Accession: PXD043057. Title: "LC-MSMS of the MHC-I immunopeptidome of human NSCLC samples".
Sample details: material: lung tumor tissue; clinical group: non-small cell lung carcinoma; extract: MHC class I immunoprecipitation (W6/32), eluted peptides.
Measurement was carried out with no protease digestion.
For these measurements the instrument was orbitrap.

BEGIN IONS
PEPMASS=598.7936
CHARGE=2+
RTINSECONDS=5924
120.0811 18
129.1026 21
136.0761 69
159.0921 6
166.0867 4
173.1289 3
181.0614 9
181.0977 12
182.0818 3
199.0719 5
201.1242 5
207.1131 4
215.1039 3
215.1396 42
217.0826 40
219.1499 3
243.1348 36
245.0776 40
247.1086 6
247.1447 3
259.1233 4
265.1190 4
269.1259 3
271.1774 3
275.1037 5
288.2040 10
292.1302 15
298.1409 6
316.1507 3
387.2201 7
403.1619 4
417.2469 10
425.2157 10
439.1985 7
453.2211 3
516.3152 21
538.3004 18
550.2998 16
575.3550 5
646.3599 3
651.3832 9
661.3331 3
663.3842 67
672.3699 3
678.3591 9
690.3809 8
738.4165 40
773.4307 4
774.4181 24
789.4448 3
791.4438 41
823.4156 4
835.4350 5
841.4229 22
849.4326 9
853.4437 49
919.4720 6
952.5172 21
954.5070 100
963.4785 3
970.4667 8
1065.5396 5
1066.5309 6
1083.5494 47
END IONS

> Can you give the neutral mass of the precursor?
1195.573 Da, the result of (m/z minus 1.00728) times 2.

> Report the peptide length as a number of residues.
The peptide has 10 residues.

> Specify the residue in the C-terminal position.
Y, that is, tyrosine.

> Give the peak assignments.
136.0761: Y immonium
853.4437: y7
217.0826: a2
738.4165: y6
245.0776: b2
952.5172: y8
538.3004: y4
425.2157: y3
651.3832: y5
835.4350: y7-H2O
316.1507: a3
182.0818: y1

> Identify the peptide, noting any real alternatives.
1. DEVDSLLSRY, near certain, 99%
Probable second peptide in the scan: IEYQFVERL [z=2] - b2 243.1348, y2 288.2040, y3 417.2469, y4 516.3152, y5 663.3842, y6 791.4438, y7 954.5070, b8 1065.5396, y8 1083.5494